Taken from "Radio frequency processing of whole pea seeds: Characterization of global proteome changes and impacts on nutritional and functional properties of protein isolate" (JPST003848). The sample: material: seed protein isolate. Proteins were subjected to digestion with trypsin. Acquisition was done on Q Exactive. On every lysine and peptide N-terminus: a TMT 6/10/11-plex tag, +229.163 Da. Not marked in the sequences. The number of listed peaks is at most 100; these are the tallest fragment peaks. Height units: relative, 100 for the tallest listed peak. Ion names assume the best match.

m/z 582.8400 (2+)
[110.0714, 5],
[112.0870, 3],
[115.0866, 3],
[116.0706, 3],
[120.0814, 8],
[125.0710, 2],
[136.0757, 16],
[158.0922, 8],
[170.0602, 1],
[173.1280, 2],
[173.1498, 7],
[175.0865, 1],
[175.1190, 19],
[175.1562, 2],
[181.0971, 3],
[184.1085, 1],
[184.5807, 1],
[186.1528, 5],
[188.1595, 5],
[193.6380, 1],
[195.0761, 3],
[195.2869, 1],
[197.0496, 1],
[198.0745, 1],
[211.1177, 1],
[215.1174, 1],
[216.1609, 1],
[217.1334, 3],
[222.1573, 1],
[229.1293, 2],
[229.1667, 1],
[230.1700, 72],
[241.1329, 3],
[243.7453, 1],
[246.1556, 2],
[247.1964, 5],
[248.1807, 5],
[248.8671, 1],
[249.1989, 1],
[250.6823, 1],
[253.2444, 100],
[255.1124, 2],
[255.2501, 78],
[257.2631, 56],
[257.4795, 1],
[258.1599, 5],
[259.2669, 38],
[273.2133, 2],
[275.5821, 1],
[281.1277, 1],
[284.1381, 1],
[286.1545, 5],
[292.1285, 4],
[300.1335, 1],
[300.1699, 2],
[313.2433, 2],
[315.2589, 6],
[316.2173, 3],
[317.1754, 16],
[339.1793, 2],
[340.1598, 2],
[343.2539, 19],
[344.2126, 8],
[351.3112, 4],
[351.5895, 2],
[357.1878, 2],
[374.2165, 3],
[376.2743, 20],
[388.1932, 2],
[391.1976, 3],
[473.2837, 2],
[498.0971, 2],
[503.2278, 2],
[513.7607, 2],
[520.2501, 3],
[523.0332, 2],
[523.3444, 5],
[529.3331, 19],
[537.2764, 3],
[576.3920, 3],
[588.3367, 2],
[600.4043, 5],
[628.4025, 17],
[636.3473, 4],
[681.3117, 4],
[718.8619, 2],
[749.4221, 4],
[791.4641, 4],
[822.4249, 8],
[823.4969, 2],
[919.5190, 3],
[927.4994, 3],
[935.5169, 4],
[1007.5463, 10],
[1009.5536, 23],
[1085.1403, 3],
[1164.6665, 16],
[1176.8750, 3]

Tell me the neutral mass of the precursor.
That works out to 1163.665 Da: (m/z − 1.00728) × 2.

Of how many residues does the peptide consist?
It has 7 residues.

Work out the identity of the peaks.
175.1190 y1 +R, 246.1556 y2 +A, 374.2165 y3 +Q, 537.2764 y4 +Y, 636.3473 y5 +V, 822.4249 y6 +W, 343.2539 b1 +L, 529.3331 b2 +W, 628.4025 b3 +V, 791.4641 b4 +Y, 919.5190 b5 +Q, 158.0922 y1-NH3, 229.1293 y2-NH3, 357.1878 y3-NH3, 520.2501 y4-NH3, 315.2589 a1, 600.4043 a3, 1164.6665 p, 112.0870 imm(R-NH3), 136.0757 imm(Y), 230.1700 cleaved tag

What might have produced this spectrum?
LWVYQAR
Chance of being right: 0.99

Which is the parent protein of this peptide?
Elongation factor EFG domain-containing protein (KIW84_075127, A0A9D4VVV5, Pisum sativum), residues 508 to 514; it is shared, with other genes numbering 1.

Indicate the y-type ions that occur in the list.
y1, y2, y3, y4, y5 and y6.

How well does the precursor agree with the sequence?
Using the theoretical m/z of 582.8400, one obtains an error of 0.0 ppm.

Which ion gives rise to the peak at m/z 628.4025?
The signal at m/z 628.4025 corresponds to b3, namely the first 3 residues (LWV), charge 1+.